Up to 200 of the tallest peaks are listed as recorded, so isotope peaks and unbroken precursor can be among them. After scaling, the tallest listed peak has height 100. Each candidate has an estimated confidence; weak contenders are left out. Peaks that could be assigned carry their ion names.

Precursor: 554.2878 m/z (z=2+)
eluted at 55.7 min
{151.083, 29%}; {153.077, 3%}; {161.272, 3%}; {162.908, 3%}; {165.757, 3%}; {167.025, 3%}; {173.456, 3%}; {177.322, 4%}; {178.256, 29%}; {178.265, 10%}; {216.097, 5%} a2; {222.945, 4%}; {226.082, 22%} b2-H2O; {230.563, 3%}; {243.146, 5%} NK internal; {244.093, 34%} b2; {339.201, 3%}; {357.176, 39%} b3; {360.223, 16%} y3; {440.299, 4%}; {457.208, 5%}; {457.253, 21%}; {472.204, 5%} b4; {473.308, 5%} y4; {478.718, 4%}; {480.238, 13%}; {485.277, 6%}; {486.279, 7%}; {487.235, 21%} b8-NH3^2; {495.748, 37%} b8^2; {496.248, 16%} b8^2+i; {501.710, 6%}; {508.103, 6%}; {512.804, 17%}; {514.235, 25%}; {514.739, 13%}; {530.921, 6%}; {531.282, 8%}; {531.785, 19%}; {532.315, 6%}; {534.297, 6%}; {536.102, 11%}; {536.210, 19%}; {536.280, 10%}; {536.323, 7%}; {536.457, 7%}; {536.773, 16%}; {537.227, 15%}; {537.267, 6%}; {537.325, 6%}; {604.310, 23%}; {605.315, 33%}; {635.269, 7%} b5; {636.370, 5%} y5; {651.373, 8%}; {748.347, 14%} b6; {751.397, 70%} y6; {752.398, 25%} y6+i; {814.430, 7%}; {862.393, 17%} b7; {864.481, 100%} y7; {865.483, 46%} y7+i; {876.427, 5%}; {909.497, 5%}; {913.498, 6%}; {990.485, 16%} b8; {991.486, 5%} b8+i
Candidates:
#1 NEIDYLNKV, probability 0.98
PTMs: none; Molecular formula: C49H78N12O17; Monoisotopic mass: 1106.5608 Da; Mass error: +0.2 ppm; Matched intensity: 53%; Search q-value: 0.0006; Neutral mass: 1106.561 Da

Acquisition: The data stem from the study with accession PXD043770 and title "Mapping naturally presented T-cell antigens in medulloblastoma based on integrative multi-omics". Biological source: Homo sapiens. Sample conditions: material: brain tumor tissue; clinical group: medulloblastoma; extract: HLA class I immunoprecipitation (W6/32). Which protease was used? None; the peptides were measured undigested. Measured on Orbitrap Fusion Lumos (CID).